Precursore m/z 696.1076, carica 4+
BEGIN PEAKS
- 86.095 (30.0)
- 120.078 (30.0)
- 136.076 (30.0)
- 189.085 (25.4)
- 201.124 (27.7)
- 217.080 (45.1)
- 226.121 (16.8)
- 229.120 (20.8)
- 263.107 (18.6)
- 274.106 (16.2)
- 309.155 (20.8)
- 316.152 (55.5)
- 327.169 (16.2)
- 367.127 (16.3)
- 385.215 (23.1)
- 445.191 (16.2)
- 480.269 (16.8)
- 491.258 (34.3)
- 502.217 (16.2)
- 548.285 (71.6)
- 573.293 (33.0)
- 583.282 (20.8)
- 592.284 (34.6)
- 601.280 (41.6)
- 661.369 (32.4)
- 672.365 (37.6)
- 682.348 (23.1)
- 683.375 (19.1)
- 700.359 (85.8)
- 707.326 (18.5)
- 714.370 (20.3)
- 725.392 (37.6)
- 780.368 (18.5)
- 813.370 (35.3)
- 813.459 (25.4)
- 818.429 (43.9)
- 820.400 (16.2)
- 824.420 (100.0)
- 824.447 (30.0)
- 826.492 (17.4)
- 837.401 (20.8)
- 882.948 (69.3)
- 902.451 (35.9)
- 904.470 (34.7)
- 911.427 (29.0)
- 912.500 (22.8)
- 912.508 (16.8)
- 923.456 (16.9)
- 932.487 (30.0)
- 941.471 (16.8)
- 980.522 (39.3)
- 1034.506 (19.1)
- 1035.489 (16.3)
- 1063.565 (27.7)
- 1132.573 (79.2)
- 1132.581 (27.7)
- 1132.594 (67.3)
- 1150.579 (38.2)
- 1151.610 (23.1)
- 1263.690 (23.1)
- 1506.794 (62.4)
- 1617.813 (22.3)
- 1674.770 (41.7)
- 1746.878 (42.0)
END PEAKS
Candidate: no peptide assigned
Neutral mass: 2780.401 Da

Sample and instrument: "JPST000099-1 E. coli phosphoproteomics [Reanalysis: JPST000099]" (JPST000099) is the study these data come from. Organism of origin: Escherichia coli. Experimental condition: extract: phosphopeptide enrichment. Proteins were proteolysed with trypsin. Note that the instrument was TripleTOF 5600.